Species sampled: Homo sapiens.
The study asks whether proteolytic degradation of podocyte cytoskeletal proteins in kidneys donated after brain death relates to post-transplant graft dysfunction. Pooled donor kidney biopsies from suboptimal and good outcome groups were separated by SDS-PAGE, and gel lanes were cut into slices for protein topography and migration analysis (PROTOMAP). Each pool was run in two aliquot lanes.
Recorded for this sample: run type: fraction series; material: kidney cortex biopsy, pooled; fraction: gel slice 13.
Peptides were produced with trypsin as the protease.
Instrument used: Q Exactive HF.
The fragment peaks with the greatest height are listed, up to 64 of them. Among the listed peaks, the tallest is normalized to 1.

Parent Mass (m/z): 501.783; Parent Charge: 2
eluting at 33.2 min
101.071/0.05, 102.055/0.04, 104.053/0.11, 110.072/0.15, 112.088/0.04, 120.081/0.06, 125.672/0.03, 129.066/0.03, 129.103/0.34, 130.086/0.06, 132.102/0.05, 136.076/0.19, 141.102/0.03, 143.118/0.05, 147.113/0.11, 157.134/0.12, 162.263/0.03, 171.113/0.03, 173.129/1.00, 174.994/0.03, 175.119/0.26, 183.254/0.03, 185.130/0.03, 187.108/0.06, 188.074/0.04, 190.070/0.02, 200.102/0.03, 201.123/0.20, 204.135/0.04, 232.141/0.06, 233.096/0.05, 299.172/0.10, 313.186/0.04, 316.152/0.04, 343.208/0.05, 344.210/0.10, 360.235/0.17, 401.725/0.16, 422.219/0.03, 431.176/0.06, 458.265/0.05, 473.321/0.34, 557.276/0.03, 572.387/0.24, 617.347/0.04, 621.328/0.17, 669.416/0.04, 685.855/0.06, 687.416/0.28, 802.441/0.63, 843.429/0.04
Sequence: SLDDVIK[Carbamidomethyl]R 75% / anything else 25%
Neutral mass: 1001.551 Da
Peak assignments: [(175.12, "y1"), (360.24, "y2"), (473.32, "y3"), (572.39, "y4"), (687.42, "y5"), (344.21, "y5++"), (802.44, "y6"), (401.73, "y6++"), (458.27, "y7++"), (201.12, "b2"), (316.15, "b3"), (431.18, "b4"), (343.21, "y2-NH3"), (669.42, "y5-H2O"), (173.13, "a2"), (112.09, "imm. R-NH3")]